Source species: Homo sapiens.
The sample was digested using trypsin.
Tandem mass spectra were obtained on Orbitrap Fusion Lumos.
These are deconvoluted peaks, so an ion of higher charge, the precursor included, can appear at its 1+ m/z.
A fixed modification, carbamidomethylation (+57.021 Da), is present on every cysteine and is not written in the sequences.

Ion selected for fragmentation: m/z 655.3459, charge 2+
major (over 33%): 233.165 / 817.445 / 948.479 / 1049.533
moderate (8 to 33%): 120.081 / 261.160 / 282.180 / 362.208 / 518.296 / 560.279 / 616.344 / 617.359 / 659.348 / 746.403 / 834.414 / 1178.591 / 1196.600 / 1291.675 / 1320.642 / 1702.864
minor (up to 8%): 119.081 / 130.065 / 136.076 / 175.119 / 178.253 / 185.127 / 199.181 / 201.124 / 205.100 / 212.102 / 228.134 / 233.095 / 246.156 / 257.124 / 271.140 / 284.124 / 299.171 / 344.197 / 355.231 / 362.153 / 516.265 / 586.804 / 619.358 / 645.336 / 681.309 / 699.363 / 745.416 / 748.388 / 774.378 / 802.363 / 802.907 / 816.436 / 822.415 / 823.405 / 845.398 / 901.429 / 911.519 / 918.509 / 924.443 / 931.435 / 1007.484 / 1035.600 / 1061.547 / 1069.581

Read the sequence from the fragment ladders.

The precursor sits at m/z 655.3459 with charge 2+, so the neutral mass is 1308.677 Da.

y-ion series, C-terminus onward, starting at 19.018 (water plus a proton):
y1 185.127: +166.109 = R(+10.01)
y3 355.231: +170.104 = a gap, perhaps A + V, or G + L/I
y4 518.296: +163.065 = Y
y5 617.359: +99.063 = V
y6 746.403: +129.044 = E
y7 817.445: +71.042 = A
y8 948.479: +131.034 = M
y9 1049.533: +101.054 = T
y10 1196.600: +147.067 = F
Step from the final y ion to the whole peptide (MH+): 113.08 = L/I

In the b series, reading runs from the N-terminus and begins at a proton (1.007):
b2 261.160: +260.153 = a gap, perhaps F + L/I
b3 362.208: +101.048 = T

What the steps support is LFTMAEVY[170.104 Da]R(+10.01); they leave the rest open. I and L are not distinguished.

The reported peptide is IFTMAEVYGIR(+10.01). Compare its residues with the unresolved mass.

170.104: GI, 170.106 by calculation
Peptide mass: 1308.678 Da (calculated).

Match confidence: 0.99
Peaks accounted for:
m/z 1049.53: y9
m/z 817.45: y7
m/z 948.48: y8
m/z 233.17: a2
m/z 746.40: y6
m/z 261.16: b2
m/z 120.08: Imm-F
m/z 1196.60: y10
m/z 1178.59: y10-18
m/z 617.36: y5
m/z 518.30: y4
m/z 362.21: b3
m/z 136.08: Imm-Y
m/z 344.20: b3-18
m/z 205.10: int TM-28
m/z 355.23: y3
m/z 185.13: y1
m/z 774.38: b7-18
m/z 516.27: y9-18^2+
m/z 233.10: int TM